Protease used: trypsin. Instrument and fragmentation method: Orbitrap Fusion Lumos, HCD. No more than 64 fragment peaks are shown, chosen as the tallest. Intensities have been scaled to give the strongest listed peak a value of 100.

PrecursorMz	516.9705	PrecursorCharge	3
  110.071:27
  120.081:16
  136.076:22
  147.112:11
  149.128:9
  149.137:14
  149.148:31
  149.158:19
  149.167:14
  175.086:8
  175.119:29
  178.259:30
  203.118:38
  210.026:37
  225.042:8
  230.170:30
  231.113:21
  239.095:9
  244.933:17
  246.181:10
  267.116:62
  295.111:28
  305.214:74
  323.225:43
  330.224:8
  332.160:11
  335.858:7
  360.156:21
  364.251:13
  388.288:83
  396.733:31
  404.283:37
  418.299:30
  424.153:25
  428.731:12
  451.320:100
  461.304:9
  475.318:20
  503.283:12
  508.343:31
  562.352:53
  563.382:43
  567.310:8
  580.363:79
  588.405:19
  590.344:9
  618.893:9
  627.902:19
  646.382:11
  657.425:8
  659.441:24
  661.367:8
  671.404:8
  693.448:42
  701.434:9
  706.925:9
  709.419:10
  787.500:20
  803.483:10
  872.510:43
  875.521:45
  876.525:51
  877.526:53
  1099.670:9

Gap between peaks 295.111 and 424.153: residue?
The gap comes to 129.042. The residue that fits is glutamate (E), residue mass 129.043.

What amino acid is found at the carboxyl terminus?
Lysine [K].

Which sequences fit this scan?
M[+15.9949]FEK[+304.2071]LEK[+304.2071] (secure, 99%)

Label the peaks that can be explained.
120.081 -> imm. F, 231.113 -> b2-CH4SO, 267.116 -> a2, 295.111 -> b2, 305.214 -> whole tag, 360.156 -> b3-CH4SO, 424.153 -> b3, 428.731 -> b4^2+, 451.320 -> y1, 562.352 -> y2-H2O, 563.382 -> y4^2+, 580.363 -> y2, 618.893 -> y5-H2O^2+, 627.902 -> y5^2+, 693.448 -> y3, 701.434 -> y6^2+, 709.419 -> internal FEK[+304.2071]